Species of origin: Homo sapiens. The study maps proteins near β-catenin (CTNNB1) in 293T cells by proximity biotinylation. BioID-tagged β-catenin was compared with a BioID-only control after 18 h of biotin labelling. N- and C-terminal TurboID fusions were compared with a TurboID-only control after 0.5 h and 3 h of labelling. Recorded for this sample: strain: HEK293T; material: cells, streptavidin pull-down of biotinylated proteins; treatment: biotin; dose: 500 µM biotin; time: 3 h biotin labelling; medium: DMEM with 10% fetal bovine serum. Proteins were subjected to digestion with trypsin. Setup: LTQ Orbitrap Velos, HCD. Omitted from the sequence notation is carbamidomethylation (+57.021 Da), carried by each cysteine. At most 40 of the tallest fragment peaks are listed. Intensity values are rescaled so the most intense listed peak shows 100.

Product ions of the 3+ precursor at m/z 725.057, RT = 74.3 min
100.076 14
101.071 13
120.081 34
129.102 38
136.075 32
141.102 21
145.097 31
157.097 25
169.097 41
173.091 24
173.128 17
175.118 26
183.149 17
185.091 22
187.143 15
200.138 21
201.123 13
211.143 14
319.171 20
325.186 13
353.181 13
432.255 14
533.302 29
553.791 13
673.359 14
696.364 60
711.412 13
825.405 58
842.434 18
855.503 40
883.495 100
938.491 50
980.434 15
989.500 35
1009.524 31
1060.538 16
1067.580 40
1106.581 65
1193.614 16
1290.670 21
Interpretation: ATSSGRLPLPSPALEYTLGSR - high
Modifications: none
Intensity explained: 75%
Cleavages seen: 13 of 20
Protein's organism: Homo sapiens
Precursor neutral mass: 2172.149 Da
Stretches of unproven order: A1-T2, S3-L7, P8-L9, G19-S20
Fragment assignments:
mz,ion
175.118,y1 +R
319.171,y3 +GS
432.255,y4 +L
533.302,y5 +T
696.364,y6 +Y
825.405,y7 +E
938.491,y8 +L
1009.524,y9 +A
1106.581,y10 +P
553.791,y10^2
1193.614,y11 +S
1290.670,y12 +P
173.091,b2 +AT
673.359,b7
883.495,b9 +PL
1067.580,b11 +PS
145.097,a2
855.503,a9
141.102,internal-PA-CO
157.097,internal-PS-CO
169.097,internal-PA
183.149,internal-LP-CO
185.091,internal-PS
211.143,internal-LP
353.181,internal-PSPA
136.075,Imm-Y